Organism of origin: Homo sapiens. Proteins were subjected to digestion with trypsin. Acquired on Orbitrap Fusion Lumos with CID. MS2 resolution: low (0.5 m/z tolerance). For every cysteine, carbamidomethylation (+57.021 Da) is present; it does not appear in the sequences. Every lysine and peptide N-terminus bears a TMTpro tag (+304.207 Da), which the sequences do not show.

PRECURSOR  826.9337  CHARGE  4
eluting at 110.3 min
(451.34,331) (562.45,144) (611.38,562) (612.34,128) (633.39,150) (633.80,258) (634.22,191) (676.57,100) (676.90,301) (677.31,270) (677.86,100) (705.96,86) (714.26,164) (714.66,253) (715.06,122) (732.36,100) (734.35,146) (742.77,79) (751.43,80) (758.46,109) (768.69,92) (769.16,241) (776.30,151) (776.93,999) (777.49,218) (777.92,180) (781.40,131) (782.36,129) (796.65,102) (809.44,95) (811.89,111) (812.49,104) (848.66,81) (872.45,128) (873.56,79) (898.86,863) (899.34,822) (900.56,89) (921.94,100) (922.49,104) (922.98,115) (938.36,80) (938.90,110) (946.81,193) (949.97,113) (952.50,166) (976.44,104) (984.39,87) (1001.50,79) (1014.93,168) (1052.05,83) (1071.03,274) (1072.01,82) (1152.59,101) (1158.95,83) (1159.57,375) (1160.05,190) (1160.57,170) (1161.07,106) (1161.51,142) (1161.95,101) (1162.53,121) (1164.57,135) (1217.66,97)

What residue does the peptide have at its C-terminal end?
That is lysine (K).

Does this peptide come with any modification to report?
Nope.

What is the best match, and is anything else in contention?
YQQELEEEIKELYENFCK (very strong)

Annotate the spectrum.
611.38 -> y2; 451.34 -> y1; 1071.03 -> b12²⁺; 1164.57 -> y6; 872.45 -> y4; 612.34 -> y2 M+1; 949.97 -> b10²⁺; 758.46 -> y3; 1152.59 -> b13²⁺; 873.56 -> y4 M+1; 1001.50 -> y5

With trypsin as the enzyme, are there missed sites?
Missed sites: 1, after K10.

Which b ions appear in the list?
b10, b12 and b13.